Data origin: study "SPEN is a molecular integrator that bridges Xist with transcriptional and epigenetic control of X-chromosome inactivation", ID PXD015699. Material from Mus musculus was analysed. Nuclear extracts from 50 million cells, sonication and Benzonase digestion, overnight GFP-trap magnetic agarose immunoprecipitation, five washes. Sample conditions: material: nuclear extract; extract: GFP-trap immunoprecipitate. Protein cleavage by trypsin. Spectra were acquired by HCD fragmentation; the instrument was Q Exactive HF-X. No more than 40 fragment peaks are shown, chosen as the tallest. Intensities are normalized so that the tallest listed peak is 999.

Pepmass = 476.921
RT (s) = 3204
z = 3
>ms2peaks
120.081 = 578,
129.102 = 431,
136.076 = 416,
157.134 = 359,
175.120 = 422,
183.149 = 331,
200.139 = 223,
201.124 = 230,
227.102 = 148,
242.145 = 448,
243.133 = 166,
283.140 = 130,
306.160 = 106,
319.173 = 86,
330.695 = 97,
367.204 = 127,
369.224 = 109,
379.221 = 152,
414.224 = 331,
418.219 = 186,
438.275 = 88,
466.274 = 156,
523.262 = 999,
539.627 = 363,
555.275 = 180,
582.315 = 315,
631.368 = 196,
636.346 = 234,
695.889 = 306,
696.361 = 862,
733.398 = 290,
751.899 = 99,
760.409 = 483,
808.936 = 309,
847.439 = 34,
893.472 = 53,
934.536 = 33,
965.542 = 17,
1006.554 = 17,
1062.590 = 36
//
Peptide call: RAWPANPLGFGSR
Probability: 99%
Runners-up: none close
Formula: C65H97N21O16 | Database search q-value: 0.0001 | Protein: Zinc finger and SCAN domain-containing protein 10 (Zscan10, Q3URR7) | Species: Mus musculus
Ion assignments: [(120.081, "imm(F)"), (175.120, "y1"), (283.140, "internal PAN"), (319.173, "y3"), (367.204, "y7++"), (414.224, "b3"), (523.262, "y5"), (582.315, "b5"), (636.346, "y6"), (696.361, "b6"), (733.398, "y7"), (847.439, "y8")]
Another precursor seems to contribute: IATPEEVRLPLQHGWR, 4+, precursor 476.26. Ions: y3 418.219, y4 555.275, y7 893.472, y8 1006.554